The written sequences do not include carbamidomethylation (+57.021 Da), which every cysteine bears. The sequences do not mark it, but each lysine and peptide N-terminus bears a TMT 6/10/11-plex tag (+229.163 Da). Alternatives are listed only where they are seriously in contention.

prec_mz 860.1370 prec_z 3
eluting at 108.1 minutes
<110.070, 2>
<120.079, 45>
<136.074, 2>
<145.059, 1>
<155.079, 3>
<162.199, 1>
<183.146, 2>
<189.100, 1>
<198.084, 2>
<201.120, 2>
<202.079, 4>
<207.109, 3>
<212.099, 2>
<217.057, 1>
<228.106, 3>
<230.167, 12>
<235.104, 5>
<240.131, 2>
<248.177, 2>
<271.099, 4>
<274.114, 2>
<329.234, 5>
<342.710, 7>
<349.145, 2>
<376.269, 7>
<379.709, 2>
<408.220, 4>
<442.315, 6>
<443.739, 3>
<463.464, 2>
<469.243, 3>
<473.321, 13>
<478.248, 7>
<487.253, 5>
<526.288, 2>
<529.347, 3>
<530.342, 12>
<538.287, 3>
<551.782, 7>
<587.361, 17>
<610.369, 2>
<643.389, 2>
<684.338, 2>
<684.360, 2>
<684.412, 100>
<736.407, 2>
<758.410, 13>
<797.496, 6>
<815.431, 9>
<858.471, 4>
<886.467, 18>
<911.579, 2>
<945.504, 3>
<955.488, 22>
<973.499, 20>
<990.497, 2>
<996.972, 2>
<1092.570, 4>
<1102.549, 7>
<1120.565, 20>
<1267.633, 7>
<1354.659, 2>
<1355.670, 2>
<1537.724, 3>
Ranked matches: {"VISNDGASFFSGGSLLIPGGPK": "99%"}
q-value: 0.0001
Protein: Nephrocystin-4 (Nphp4, P59240)
Position in protein: 848-869
Species: Mus musculus
What each peak is:
<110.070, 2> unassigned
<120.079, 45> Imm-F
<136.074, 2> unassigned
<145.059, 1> internal SG
<155.079, 3> internal PG
<162.199, 1> unassigned
<183.146, 2> unassigned
<189.100, 1> unassigned
<198.084, 2> unassigned
<201.120, 2> internal IS
<202.079, 4> internal SN
<207.109, 3> internal SF-CO
<212.099, 2> internal PGG
<217.057, 1> unassigned
<228.106, 3> unassigned
<230.167, 12> cleaved tag
<235.104, 5> internal SF
<240.131, 2> unassigned
<248.177, 2> unassigned
<271.099, 4> unassigned
<274.114, 2> unassigned
<329.234, 5> b1
<342.710, 7> y5++
<349.145, 2> internal FSGG
<376.269, 7> y1
<379.709, 2> unassigned
<408.220, 4> unassigned
<442.315, 6> b2
<443.739, 3> unassigned
<463.464, 2> unassigned
<469.243, 3> unassigned
<473.321, 13> y2
<478.248, 7> unassigned
<487.253, 5> unassigned
<526.288, 2> unassigned
<529.347, 3> b3
<530.342, 12> y3
<538.287, 3> unassigned
<551.782, 7> unassigned
<587.361, 17> y4
<610.369, 2> unassigned
<643.389, 2> b4
<684.338, 2> unassigned
<684.360, 2> unassigned
<684.412, 100> y5
<736.407, 2> unassigned
<758.410, 13> b5
<797.496, 6> y6
<815.431, 9> b6
<858.471, 4> a7
<886.467, 18> b7
<911.579, 2> unassigned
<945.504, 3> a8
<955.488, 22> b8-H2O
<973.499, 20> b8
<990.497, 2> unassigned
<996.972, 2> unassigned
<1092.570, 4> a9
<1102.549, 7> b9-H2O
<1120.565, 20> b9
<1267.633, 7> b10
<1354.659, 2> b11
<1355.670, 2> b11 iso1
<1537.724, 3> b14-H2O

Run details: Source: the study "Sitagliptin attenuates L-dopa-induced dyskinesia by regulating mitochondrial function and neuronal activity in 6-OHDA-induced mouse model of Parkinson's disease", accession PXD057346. Biological source: Mus musculus. Experimental condition: run type: fraction series; material: striatum; mixed conditions: vehicle + L-dopa and sitagliptin + L-dopa; fraction: fraction 01. Proteins were proteolysed with trypsin. The peptide ions were fragmented by HCD; the mass spectrometer was Orbitrap Exploris 240.